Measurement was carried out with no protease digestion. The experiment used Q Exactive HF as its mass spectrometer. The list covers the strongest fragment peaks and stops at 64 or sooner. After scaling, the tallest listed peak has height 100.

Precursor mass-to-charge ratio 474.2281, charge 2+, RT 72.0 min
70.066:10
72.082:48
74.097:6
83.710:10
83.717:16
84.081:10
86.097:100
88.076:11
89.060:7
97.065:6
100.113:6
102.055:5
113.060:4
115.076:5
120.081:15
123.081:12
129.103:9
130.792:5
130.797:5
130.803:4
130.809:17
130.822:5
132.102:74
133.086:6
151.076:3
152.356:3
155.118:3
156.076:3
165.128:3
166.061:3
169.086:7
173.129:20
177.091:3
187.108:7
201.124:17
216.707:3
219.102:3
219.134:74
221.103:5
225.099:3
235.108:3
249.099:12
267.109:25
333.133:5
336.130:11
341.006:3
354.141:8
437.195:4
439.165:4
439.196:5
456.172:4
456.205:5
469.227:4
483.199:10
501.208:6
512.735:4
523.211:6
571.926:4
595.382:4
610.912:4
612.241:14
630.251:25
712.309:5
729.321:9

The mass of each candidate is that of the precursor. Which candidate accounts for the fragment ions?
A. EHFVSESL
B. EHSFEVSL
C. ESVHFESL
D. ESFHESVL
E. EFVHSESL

B, that is, EHSFEVSL.

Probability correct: 99%
Matched peaks: 72.08: immonium V, 86.10: immonium L/I, 102.06: a1, 120.08: immonium F, 132.10: y1, 187.11: int. VS, 201.12: y2-H2O, 219.13: y2, 225.10: int. HS, 235.11: int. SF, 249.10: b2-H2O, 267.11: b2, 336.13: b3-H2O, 354.14: b3, 483.20: b4-H2O, 501.21: b4, 612.24: b5-H2O, 630.25: b5, 729.32: b6